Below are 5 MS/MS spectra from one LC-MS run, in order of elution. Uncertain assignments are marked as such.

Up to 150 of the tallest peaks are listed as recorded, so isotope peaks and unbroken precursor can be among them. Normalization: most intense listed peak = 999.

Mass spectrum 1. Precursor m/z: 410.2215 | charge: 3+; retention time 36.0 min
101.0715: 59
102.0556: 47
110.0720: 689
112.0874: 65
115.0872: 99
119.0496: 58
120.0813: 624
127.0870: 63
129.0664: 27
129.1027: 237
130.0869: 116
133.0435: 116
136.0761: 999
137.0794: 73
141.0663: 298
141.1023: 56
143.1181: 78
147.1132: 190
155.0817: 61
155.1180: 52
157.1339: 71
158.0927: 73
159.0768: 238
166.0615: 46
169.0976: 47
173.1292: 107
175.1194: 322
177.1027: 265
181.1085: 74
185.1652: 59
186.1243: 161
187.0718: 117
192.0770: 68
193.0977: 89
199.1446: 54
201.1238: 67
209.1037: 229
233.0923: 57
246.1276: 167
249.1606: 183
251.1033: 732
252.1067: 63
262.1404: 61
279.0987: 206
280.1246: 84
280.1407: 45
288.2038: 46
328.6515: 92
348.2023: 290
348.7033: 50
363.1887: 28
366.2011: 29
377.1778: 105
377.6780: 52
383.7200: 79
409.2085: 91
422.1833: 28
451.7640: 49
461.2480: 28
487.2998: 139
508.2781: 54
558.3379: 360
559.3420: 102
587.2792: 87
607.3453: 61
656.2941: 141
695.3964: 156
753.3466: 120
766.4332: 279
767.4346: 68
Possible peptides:
#1 ADYIAHAAQLR | near certain, 99%
Calculated monoisotopic mass: 1227.6360 Da | Precursor error: +5.4 ppm | Matched intensity: 42% | Protein's organism: Equus caballus | Cleavage: one end was not made by the enzyme
Matched peaks: y1+ at 175.1194; y2+ at 288.2038; y4+ at 487.2998; y5+ at 558.3379; y6+ at 695.3964; y6++ at 348.2023; y7+ at 766.4332; y7++ at 383.7200; b2+ at 187.0718; y1-NH3+ at 158.0927; a2+ at 159.0768; AHA internal at 280.1407; immonium Q at 101.0715; immonium H at 110.0720; immonium R-NH3 at 112.0874; immonium Y at 136.0761; immonium Y isotope at 137.0794; y6++ isotope at 348.7033; y5+ isotope at 559.3420; y7+ isotope at 767.4346

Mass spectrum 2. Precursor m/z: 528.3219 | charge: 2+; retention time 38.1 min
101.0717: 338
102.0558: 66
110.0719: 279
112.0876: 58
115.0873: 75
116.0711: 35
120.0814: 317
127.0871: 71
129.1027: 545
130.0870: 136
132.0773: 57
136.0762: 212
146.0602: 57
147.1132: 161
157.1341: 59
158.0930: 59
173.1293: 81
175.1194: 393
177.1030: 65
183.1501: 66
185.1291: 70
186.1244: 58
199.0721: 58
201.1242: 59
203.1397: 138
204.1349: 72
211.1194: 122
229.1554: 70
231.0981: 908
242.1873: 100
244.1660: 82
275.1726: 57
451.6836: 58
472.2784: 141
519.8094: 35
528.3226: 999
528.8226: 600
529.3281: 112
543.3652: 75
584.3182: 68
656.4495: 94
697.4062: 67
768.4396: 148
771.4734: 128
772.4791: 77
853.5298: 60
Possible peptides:
#1 [Carbamidomethyl]-ARDLALAIR | long shot, 30%
#2 ARD[Carbamidomethyl]LALAIR | long shot, 10%
The peaks do not settle the modification site.
Matched peaks under the best match: y1+ at 175.1194; y5+ at 543.3652; y6+ at 656.4495; y7+ at 771.4734; b5+ at 584.3182; b6+ at 697.4062; b7+ at 768.4396; y1-NH3+ at 158.0930; a1+ at 101.0717; p-NH3++ at 519.8094; p++ at 528.3226; immonium R-NH3 at 112.0876; p++ isotope at 528.8226; p++ 2nd isotope at 529.3281; y7+ isotope at 772.4791

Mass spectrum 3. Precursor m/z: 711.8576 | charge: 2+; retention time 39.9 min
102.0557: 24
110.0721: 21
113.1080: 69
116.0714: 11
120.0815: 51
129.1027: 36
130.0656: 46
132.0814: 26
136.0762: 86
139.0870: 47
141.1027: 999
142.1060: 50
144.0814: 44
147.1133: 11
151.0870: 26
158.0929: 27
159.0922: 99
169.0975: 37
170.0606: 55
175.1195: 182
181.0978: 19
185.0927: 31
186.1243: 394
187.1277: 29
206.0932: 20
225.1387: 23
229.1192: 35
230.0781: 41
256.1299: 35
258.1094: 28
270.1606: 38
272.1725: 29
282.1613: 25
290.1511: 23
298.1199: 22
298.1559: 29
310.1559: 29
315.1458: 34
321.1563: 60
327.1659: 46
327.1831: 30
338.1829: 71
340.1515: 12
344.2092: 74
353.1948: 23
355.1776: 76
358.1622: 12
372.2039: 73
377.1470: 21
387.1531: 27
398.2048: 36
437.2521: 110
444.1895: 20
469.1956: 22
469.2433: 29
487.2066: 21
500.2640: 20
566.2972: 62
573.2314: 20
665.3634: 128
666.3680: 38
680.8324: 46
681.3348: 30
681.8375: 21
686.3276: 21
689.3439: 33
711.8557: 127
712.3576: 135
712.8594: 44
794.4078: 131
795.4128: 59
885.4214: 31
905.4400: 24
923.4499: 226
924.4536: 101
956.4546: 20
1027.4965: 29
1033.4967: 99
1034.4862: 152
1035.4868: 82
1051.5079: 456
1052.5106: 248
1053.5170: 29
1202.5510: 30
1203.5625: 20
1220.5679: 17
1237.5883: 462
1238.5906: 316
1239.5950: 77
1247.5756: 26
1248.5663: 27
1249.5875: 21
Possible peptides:
#1 [Carbamidomethyl]-KWQEEVEVYR | very likely, 90%
Calculated monoisotopic mass: 1421.6939 Da | Precursor error: +4.7 ppm | Matched intensity: 65% | Protein's organism: Equus caballus
Matched peaks: y1+ at 175.1195; y2+ at 338.1829; y3+ at 437.2521; y4+ at 566.2972; y5+ at 665.3634; y6+ at 794.4078; y7+ at 923.4499; y8+ at 1051.5079; y9+ at 1237.5883; b1+ at 186.1243; b2+ at 372.2039; b3+ at 500.2640; y1-NH3+ at 158.0929; y2-NH3+ at 321.1563; y7-H2O+ at 905.4400; y8-H2O+ at 1033.4967; y8-NH3+ at 1034.4862; y9-NH3+ at 1220.5679; b2-NH3+ at 355.1776; a2+ at 344.2092; p++ at 711.8557; EV internal at 229.1192; QE internal at 258.1094; WQ internal at 315.1458; EEV-H2O internal at 340.1515; EEV internal at 358.1622; QEE internal at 387.1531; WQE internal at 444.1895; EEVE internal at 487.2066; WQEE internal at 573.2314; immonium E at 102.0557; immonium Y at 136.0762; immonium W at 159.0922; b1+ isotope at 187.1277; y5+ isotope at 666.3680; p++ isotope at 712.3576; p++ 2nd isotope at 712.8594; y6+ isotope at 795.4128; y7+ isotope at 924.4536; y8-NH3+ isotope at 1035.4868; y8+ isotope at 1052.5106; y8+ 2nd isotope at 1053.5170; y9+ isotope at 1238.5906; y9+ 2nd isotope at 1239.5950

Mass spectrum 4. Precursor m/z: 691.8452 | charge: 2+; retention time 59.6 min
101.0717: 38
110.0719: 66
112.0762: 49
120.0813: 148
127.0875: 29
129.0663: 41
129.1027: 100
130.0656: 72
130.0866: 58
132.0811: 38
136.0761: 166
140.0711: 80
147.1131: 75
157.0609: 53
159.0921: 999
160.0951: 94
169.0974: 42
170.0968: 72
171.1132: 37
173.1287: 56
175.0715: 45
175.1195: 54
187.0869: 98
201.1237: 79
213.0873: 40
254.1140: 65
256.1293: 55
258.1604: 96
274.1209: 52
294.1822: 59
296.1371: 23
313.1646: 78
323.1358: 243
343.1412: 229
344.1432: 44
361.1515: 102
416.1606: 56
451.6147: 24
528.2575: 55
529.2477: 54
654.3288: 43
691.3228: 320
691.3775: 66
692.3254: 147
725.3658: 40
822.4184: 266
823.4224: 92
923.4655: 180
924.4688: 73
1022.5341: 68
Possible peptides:
#1 SSWVTPASC[Carbamidomethyl]LFK | near certain, 99%
Calculated monoisotopic mass: 1381.6700 Da | Precursor error: +4.2 ppm | Matched intensity: 61% | Protein's organism: Equus caballus | Cleavage: one end was not made by the enzyme
Matched peaks: y1+ at 147.1131; y2+ at 294.1822; y5+ at 654.3288; y6+ at 725.3658; y7+ at 822.4184; y8+ at 923.4655; y9+ at 1022.5341; b2+ at 175.0715; b3+ at 361.1515; y1-H2O+ at 129.1027; y1-NH3+ at 130.0866; b2-H2O+ at 157.0609; b3-H2O+ at 343.1412; PA internal at 169.0974; VT-CO internal at 173.1287; VT internal at 201.1237; PAS internal at 256.1293; SW internal at 274.1209; PASC[Carbamidomethyl] internal at 416.1606; PASC[Carbamidomethyl]L internal at 529.2477; immonium F at 120.0813; immonium W at 159.0921; immonium W isotope at 160.0951; b3-H2O+ isotope at 344.1432; y7+ isotope at 823.4224; y8+ isotope at 924.4688

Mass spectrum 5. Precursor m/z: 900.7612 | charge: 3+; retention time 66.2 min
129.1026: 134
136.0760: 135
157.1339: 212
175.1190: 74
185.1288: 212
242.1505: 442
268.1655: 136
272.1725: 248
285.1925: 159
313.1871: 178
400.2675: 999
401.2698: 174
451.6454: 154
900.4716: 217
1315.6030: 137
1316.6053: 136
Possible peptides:
#1 ALGALVDSC[Carbamidomethyl]APGLC[Carbamidomethyl]PDWESWDPRK | toss-up, 60%
Matched peaks: y3+ at 400.2675; y10+ at 1315.6030; b2+ at 185.1288; b3+ at 242.1505; b4+ at 313.1871; y1-H2O+ at 129.1026; a2+ at 157.1339; a4+ at 285.1925; PGL internal at 268.1655; y3+ isotope at 401.2698; y10+ isotope at 1316.6053

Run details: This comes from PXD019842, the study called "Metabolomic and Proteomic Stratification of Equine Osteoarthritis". Species: Equus caballus. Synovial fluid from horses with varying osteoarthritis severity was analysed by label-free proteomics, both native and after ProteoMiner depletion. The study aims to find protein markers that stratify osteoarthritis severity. The enzyme used for digestion was trypsin. Mass spectrometer used: Q Exactive.